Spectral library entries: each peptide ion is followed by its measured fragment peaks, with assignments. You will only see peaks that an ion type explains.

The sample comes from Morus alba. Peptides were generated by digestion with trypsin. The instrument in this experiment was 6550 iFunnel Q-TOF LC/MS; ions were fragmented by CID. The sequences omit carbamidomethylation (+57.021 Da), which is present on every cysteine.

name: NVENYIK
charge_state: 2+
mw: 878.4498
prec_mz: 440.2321
productMz: [72.080, 86.095, 102.054, 129.101, 136.075, 147.112, 186.121, 214.119, 260.195, 343.157, 431.721, 537.304, 649.326, 666.347, 765.415]
rel_int: [22, 16, 26, 5, 10, 36, 100, 69, 13, 12, 7, 21, 9, 76, 7]
ion: ["imm V", "imm L/I", "imm E", "y1-H2O", "imm Y", "y1", "a2", "b2", "y2", "b3", "precursor-NH3²⁺", "y4", "y5-NH3", "y5", "y6"]
P(correct): 98%

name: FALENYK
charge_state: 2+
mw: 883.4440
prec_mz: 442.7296
productMz: [86.097, 120.080, 136.076, 147.111, 191.116, 219.110, 310.174, 369.193, 424.217, 428.212, 461.235, 553.263, 648.329, 666.340, 737.385]
rel_int: [25, 100, 8, 17, 97, 93, 16, 8, 10, 4, 8, 26, 5, 96, 60]
ion: ["imm L/I", "imm F", "imm Y", "y1", "a2", "b2", "y2", "y6²⁺", "y3", "internal ALEN", "b4", "y4", "y5-H2O", "y5", "y6"]
P(correct): 99%

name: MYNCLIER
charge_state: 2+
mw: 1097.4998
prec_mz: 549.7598
productMz: [86.096, 104.052, 136.074, 175.118, 267.115, 295.111, 304.160, 417.240, 530.336, 541.241, 690.365, 804.402, 967.458]
rel_int: [20, 43, 9, 44, 100, 33, 11, 14, 18, 10, 20, 96, 18]
ion: ["imm L/I", "imm M", "imm Y", "y1", "a2", "b2", "y2", "y3", "y4", "precursor-NH3²⁺", "y5", "y6", "y7"]
P(correct): 99%